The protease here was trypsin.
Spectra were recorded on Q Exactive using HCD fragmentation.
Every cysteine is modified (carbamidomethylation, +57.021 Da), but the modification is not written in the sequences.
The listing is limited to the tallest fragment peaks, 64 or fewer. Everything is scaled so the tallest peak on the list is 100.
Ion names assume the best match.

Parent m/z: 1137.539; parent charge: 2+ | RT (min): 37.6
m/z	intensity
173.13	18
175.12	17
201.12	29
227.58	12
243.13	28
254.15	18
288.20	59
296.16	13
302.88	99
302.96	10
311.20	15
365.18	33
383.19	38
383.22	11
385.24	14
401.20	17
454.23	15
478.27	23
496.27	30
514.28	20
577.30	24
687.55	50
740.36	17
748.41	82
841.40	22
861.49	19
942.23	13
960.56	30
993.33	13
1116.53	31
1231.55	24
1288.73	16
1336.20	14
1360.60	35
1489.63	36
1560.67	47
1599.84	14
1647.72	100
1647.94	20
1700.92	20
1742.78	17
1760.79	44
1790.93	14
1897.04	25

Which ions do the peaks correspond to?
ion	m/z
y1	175.12
y2	288.20
y5	577.30
y6	740.36
y7	841.40
y9	1116.53
y10	1231.55
y11	1360.60
y12	1489.63
y13	1560.67
y14	1647.72
y15	1760.79
b2	243.13
b4	401.20
b5	514.28
y15-18	1742.78
b3-18	296.16
b4-18	383.19
b5-18	496.27
internal-SL-28	173.13
internal-SL	201.12
internal-IASL	385.24

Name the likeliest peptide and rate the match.
EIASLLSAEEDFQTYSSDLR
Confidence in the match: 99%

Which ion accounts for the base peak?
That's y14 at m/z 1647.72, in other words the last 14 residues (SAEEDFQTYSSDLR), charge 1+.

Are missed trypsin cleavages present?
None were missed.